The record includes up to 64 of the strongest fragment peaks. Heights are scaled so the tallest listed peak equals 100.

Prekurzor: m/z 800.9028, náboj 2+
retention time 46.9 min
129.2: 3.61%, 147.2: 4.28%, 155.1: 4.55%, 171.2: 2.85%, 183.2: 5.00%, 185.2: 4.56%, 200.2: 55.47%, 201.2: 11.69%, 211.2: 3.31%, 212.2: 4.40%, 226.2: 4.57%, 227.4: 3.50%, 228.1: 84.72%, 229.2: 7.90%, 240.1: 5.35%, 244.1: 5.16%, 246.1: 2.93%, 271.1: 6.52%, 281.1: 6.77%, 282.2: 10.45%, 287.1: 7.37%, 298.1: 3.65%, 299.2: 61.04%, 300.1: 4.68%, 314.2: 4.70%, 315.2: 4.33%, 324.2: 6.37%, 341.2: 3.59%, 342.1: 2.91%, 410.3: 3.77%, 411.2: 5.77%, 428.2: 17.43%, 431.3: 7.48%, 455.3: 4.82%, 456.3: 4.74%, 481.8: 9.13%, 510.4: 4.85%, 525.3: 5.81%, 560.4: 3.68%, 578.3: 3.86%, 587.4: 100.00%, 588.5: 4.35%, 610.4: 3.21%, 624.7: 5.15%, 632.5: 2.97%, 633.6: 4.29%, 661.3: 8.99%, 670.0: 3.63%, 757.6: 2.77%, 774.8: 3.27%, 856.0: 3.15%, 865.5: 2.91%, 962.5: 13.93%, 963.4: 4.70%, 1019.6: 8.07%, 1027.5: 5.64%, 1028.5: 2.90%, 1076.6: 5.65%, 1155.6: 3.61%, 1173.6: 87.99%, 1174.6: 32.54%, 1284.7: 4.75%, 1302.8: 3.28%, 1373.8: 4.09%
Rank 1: NLAEPGGPGFTEGQVK, firm
PTMs: none; Elemental formula: C70H109N19O24; Monoisotopic mass: 1599.7893 Da; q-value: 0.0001
Labelled peaks:
129.2: 3.61% "y1-H2O", 147.2: 4.28% "y1", 155.1: 4.55% "unassigned", 171.2: 2.85% "unassigned", 183.2: 5.00% "unassigned", 185.2: 4.56% "unassigned", 200.2: 55.47% "a2", 201.2: 11.69% "unassigned", 211.2: 3.31% "b2-NH3", 212.2: 4.40% "unassigned", 226.2: 4.57% "unassigned", 227.4: 3.50% "unassigned", 228.1: 84.72% "b2", 229.2: 7.90% "unassigned", 240.1: 5.35% "unassigned", 244.1: 5.16% "unassigned", 246.1: 2.93% "y2", 271.1: 6.52% "unassigned", 281.1: 6.77% "b3-H2O", 282.2: 10.45% "b3-NH3", 287.1: 7.37% "unassigned", 298.1: 3.65% "unassigned", 299.2: 61.04% "b3", 300.1: 4.68% "unassigned", 314.2: 4.70% "unassigned", 315.2: 4.33% "unassigned", 324.2: 6.37% "unassigned", 341.2: 3.59% "unassigned", 342.1: 2.91% "unassigned", 410.3: 3.77% "b4-H2O", 411.2: 5.77% "b4-NH3", 428.2: 17.43% "b4", 431.3: 7.48% "y4", 455.3: 4.82% "unassigned", 456.3: 4.74% "unassigned", 481.8: 9.13% "y9++", 510.4: 4.85% "y10++", 525.3: 5.81% "b5", 560.4: 3.68% "y5", 578.3: 3.86% "unassigned", 587.4: 100.00% "y12++", 588.5: 4.35% "unassigned", 610.4: 3.21% "unassigned", 624.7: 5.15% "unassigned", 632.5: 2.97% "unassigned", 633.6: 4.29% "unassigned", 661.3: 8.99% "y6", 670.0: 3.63% "unassigned", 757.6: 2.77% "unassigned", 774.8: 3.27% "unassigned", 856.0: 3.15% "unassigned", 865.5: 2.91% "y8", 962.5: 13.93% "y9", 963.4: 4.70% "y9 iso1", 1019.6: 8.07% "y10", 1027.5: 5.64% "unassigned", 1028.5: 2.90% "unassigned", 1076.6: 5.65% "y11", 1155.6: 3.61% "y12-H2O", 1173.6: 87.99% "y12", 1174.6: 32.54% "y12 iso1", 1284.7: 4.75% "y13-H2O", 1302.8: 3.28% "unassigned", 1373.8: 4.09% "y14"

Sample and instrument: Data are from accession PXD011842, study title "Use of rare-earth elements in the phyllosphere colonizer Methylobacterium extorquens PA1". Biological source: Methylorubrum extorquens PA1. Conditions of this sample: strain: PA1; material: bacterial cells. Proteolytic enzyme: trypsin. How were the spectra acquired? On Orbitrap Fusion, using HCD. The fragment scans are low resolution (about ±0.5 m/z).